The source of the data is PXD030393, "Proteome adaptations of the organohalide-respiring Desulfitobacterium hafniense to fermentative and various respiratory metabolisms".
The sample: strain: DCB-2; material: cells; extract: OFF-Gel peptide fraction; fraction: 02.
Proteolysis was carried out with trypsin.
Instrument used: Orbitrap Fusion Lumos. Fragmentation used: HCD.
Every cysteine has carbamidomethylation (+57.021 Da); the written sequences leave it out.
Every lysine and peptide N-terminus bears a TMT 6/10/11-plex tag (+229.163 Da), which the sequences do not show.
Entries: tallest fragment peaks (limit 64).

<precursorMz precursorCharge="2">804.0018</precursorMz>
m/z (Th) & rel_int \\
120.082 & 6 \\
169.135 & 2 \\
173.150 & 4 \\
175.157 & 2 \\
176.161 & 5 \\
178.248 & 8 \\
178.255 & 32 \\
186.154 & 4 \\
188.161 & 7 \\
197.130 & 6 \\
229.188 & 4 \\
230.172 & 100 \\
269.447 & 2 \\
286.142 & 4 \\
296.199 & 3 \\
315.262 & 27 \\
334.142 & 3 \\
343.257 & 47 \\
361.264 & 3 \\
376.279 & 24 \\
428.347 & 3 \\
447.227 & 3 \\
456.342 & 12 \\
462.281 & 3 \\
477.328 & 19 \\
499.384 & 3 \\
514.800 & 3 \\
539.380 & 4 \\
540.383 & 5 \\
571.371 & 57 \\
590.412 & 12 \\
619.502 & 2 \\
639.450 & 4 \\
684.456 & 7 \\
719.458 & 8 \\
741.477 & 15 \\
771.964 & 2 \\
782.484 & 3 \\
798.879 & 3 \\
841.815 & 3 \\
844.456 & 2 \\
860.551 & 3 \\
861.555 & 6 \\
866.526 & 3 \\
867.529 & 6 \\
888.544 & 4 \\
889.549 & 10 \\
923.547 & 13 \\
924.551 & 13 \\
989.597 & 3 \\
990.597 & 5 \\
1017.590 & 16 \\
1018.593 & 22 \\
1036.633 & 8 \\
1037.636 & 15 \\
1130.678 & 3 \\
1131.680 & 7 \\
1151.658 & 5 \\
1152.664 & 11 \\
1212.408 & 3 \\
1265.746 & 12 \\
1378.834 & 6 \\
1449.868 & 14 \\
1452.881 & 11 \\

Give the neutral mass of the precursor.
Multiplying (m/z − 1.00728) by 2 gives a neutral mass of 1605.989 Da.

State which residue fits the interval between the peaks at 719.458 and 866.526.
The spacing of 147.068 matches phenylalanine (F), whose residue mass is 147.068.

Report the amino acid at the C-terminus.
Lysine (K)

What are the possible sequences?
LLDLGFEITK, high; else LLDLGFELTK, very low

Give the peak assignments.
ion	m/z
cleaved tag	230.17
b3	571.37
b1	343.26
a1	315.26
y1	376.28
y2	477.33
b7	1017.59
b5	741.48
y6 M+1	924.55
y6	923.55
b2	456.34
y3	590.41
y7	1036.63
y4	719.46
b4	684.46
imm. F	120.08
y8	1151.66
b6	888.54
internal-DLG	286.14
a6	860.55
y5	866.53
y6++	462.28
a2	428.35
b8	1130.68
internal-GFE	334.14
internal-LGFE	447.23
a7	989.60

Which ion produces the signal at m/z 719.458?
m/z 719.458 is identified as y4, representing the last 4 residues (EITK), charge 1+.

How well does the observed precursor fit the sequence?
m/z (calc) = 803.9946; error = +8.9 ppm.

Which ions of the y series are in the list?
y1, y2, y3, y4, y5, y6, y7 and y8.